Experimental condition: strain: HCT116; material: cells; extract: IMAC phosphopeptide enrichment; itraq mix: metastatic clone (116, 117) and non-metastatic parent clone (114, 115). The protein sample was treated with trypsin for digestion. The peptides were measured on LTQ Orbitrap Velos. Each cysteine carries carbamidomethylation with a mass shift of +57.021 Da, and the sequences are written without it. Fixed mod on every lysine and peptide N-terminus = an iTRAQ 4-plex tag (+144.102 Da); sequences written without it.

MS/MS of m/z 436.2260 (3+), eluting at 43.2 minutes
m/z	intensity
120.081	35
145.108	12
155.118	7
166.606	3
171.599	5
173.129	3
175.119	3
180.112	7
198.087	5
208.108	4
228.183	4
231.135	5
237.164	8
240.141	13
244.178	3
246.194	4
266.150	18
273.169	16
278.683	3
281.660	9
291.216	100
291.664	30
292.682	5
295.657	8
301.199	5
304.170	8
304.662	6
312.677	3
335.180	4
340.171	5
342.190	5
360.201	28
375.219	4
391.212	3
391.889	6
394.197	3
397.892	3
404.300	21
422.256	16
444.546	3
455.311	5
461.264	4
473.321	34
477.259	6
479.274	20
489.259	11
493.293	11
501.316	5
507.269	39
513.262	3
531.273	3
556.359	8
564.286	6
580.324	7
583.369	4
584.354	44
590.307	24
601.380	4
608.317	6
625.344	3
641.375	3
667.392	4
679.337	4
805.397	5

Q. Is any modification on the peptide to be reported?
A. Yes, phosphorylation on S6.

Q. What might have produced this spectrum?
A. QSFTQS(+79.97)LK (near certain)

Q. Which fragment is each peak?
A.
291.216,y1
507.269,b3
120.081,Imm-F
473.321,y3-H3PO4
360.201,b2
590.307,b4-H2O
404.300,y2
479.274,a3
273.169,b1
145.108,whole tag
489.259,b3-H2O
237.164,y3-H3PO4++
580.324,a4
608.317,b4
342.190,b2-H2O
805.397,b6-H3PO4
601.380,y4-H3PO4

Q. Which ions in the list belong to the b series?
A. b1, b2, b3 and b4.